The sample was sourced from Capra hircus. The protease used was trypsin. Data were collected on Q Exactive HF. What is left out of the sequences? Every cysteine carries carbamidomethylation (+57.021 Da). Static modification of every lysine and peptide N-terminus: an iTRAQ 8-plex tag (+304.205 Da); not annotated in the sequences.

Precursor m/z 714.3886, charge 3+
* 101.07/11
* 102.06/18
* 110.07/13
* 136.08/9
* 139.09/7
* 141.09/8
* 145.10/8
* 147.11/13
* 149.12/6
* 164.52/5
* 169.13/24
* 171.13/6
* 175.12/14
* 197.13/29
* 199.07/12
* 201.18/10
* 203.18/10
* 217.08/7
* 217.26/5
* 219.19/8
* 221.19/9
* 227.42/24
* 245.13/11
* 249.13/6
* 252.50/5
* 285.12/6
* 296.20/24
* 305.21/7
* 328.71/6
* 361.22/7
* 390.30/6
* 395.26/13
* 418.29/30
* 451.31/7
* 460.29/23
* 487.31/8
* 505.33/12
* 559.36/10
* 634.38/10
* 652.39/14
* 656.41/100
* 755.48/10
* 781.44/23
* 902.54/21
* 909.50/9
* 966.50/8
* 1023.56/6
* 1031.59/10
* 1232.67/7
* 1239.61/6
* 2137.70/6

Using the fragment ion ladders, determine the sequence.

The 3+ precursor ion, m/z 714.3886, has neutral mass 2140.144 Da.

y series, reading in from the C-terminus, initial value water plus a proton (19.018):
y1 175.12: +156.10 = R
y3 361.22: +186.10 = a gap consistent with S + V
y4 460.29: +99.07 = V
y5 559.36: +99.07 = V
y6 656.41: +97.05 = P
y7 755.48: +99.07 = V
y8 902.54: +147.06 = F
y9 1031.59: +129.05 = E
y? 1232.67: +201.08 = a gap consistent with N + S
Delta (MH+ - last y): 908.48 = an unresolved gap

Reading the b ions from the N-terminus, with a proton (1.007) as the start:
b1 418.29: +417.28 = L/I with the terminal +304.21
b2 505.33: +87.04 = S
b3 652.39: +147.06 = F
b4 781.44: +129.05 = E
b5 909.50: +128.06 = Q
b? 1023.56: +114.06 = perhaps N, or G + G

Joining the ladders at b 1023.56 and y 1031.59: 87.01 = S

Putting the steps together: LSFEQ[114.06]SEFVPVV[186.10]R. This is not a full sequence. Leu and Ile weigh the same, so both are written L.

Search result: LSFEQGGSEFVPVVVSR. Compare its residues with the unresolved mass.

114.06 Da is GG, whose residues add up to 114.043.
186.10 Da is VS, whose residues add up to 186.100.
Peptide mass: 2140.147 Da (calculated).

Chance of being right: 99%
Assignments:
175.12: y1
361.22: y3
460.29: y4
559.36: y5
656.41: y6
328.71: y6²⁺
755.48: y7
902.54: y8
1031.59: y9
1232.67: y12
418.29: b1
505.33: b2
652.39: b3
781.44: b4
909.50: b5
1023.56: b7
1239.61: b9
245.13: y2-NH3
487.31: b2-H2O
634.38: b3-H2O
390.30: a1
169.13: VP-CO internal
197.13: VP internal
199.07: SE-H2O internal
217.08: SE internal
296.20: VPV internal
395.26: VPVV internal
101.07: imm Q
102.06: imm E